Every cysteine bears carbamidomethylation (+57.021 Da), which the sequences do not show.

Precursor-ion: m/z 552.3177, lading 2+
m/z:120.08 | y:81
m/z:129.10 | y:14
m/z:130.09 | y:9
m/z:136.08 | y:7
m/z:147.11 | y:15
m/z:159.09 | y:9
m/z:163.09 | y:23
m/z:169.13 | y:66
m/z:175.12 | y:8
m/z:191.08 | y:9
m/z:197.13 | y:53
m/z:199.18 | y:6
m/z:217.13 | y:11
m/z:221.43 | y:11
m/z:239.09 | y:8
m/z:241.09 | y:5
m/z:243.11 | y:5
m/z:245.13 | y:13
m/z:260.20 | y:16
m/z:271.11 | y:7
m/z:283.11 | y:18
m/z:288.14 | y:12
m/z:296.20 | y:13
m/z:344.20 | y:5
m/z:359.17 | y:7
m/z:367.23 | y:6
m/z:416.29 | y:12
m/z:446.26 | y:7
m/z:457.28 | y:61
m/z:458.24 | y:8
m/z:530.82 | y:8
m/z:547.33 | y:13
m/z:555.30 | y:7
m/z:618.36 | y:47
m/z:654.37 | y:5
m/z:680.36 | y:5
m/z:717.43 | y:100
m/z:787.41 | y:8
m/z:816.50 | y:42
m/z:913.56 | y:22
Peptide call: [Carbamyl]-FPVVAMGVLK [99%]
Modified residues: carbamylation on the N-terminus
Theoretical neutral mass: 1102.6209 Da
Precursor mass error: -0.0 ppm
Cleavages seen: 8 of 9
Taxon: Homo sapiens
Observed mass: 1102.621 Da
Peaks accounted for:
m/z:120.08 | y:81 | label:imm F
m/z:129.10 | y:14 | label:y1-H2O
m/z:130.09 | y:9 | label:y1-NH3
m/z:136.08 | y:7 | label:?
m/z:147.11 | y:15 | label:y1
m/z:159.09 | y:9 | label:?
m/z:163.09 | y:23 | label:a1
m/z:169.13 | y:66 | label:int PV-CO
m/z:175.12 | y:8 | label:?
m/z:191.08 | y:9 | label:b1
m/z:197.13 | y:53 | label:int PV
m/z:199.18 | y:6 | label:?
m/z:217.13 | y:11 | label:?
m/z:221.43 | y:11 | label:?
m/z:239.09 | y:8 | label:?
m/z:241.09 | y:5 | label:?
m/z:243.11 | y:5 | label:?
m/z:245.13 | y:13 | label:?
m/z:260.20 | y:16 | label:y2
m/z:271.11 | y:7 | label:?
m/z:283.11 | y:18 | label:?
m/z:288.14 | y:12 | label:b2
m/z:296.20 | y:13 | label:int PVV
m/z:344.20 | y:5 | label:?
m/z:359.17 | y:7 | label:int VAMG
m/z:367.23 | y:6 | label:int PVVA
m/z:416.29 | y:12 | label:y4
m/z:446.26 | y:7 | label:?
m/z:457.28 | y:61 | label:y9^2+
m/z:458.24 | y:8 | label:?
m/z:530.82 | y:8 | label:?
m/z:547.33 | y:13 | label:y5
m/z:555.30 | y:7 | label:int PVVAMG
m/z:618.36 | y:47 | label:y6
m/z:654.37 | y:5 | label:?
m/z:680.36 | y:5 | label:?
m/z:717.43 | y:100 | label:y7
m/z:787.41 | y:8 | label:?
m/z:816.50 | y:42 | label:y8
m/z:913.56 | y:22 | label:y9

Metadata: Sample species: Homo sapiens. The sample: material: bladder tissue; method: LC-MS/MS, Q Exactive HF. The protease here was trypsin. Precursor fragmentation: HCD.